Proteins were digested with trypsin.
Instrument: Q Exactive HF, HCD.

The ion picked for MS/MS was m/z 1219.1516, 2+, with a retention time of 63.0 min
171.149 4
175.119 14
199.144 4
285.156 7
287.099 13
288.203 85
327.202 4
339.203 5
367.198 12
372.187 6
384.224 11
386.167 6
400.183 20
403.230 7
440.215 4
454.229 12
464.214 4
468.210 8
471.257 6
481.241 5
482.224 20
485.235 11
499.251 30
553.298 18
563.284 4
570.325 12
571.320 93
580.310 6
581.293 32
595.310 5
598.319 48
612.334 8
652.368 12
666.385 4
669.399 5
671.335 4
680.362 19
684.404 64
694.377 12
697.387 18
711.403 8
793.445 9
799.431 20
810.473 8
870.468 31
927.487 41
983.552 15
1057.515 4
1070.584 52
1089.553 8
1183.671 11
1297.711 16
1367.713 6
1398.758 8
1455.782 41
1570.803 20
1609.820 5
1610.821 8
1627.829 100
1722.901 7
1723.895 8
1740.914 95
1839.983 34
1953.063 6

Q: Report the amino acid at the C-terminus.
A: R, that is, arginine.

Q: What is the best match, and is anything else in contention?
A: VVDGNLVLGDGTNISLADLPADIR
How sure: 99%

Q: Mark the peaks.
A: a2 = 171.149, y1 = 175.119, b2 = 199.144, int GNL = 285.156, int DGN = 287.099, y2 = 288.203, int NLV = 327.202, int GNLV = 384.224, int VDGN = 386.167, int DGNL = 400.183, y3 = 403.230, b5-NH3 = 468.210, b5 = 485.235, a6 = 570.325, y5 = 571.320, b6-H2O = 580.310, b6-NH3 = 581.293, b6 = 598.319, b7-NH3 = 680.362, y6 = 684.404, b7 = 697.387, b8-NH3 = 793.445, y7 = 799.431, b8 = 810.473, y8 = 870.468, y9 = 983.552, y10 = 1070.584, y11 = 1183.671, y12 = 1297.711, b14 = 1367.713, y13 = 1398.758, y14 = 1455.782, y15 = 1570.803, y16-H2O = 1609.820, y16-H2O isotope = 1610.821, y16 = 1627.829, y17-H2O = 1722.901, y17-NH3 = 1723.895, y17 = 1740.914, y18 = 1839.983, y19 = 1953.063

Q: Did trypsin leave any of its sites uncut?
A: It has none.

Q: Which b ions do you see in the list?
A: b2, b5, b6, b7, b8 and b14.